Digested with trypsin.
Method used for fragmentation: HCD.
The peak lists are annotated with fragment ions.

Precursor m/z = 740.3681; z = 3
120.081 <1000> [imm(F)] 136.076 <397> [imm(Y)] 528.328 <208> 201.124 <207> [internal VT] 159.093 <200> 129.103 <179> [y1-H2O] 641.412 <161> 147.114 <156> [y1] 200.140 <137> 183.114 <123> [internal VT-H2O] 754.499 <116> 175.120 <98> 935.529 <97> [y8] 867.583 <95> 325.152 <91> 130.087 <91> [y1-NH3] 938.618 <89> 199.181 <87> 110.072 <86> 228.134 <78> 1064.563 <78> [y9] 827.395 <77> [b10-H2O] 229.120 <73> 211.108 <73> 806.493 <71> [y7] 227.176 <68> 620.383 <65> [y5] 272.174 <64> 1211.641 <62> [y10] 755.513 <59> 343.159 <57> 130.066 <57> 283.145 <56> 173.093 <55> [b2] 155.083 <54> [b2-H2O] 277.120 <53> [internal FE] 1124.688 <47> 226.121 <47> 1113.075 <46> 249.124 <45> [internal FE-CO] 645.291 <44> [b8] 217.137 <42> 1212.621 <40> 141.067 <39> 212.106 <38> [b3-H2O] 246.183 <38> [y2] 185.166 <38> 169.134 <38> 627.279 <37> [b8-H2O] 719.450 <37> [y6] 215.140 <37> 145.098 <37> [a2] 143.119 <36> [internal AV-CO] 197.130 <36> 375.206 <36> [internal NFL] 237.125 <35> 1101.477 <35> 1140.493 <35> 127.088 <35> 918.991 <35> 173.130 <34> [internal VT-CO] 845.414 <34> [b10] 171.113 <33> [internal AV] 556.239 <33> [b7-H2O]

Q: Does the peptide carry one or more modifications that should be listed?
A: No, there is none to report.

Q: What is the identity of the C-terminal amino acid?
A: Lysine, written K.

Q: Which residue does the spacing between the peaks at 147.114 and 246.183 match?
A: The gap is 99.069, which matches valine (V), residue mass 99.068.

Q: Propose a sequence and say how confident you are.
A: ATGDAASAVTYFEESVNFLVK
Confidence: high, 99%
Other candidates: none

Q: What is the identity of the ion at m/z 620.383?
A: Peak at m/z 620.383, assigned y5: the last 5 residues (NFLVK), charge 1+.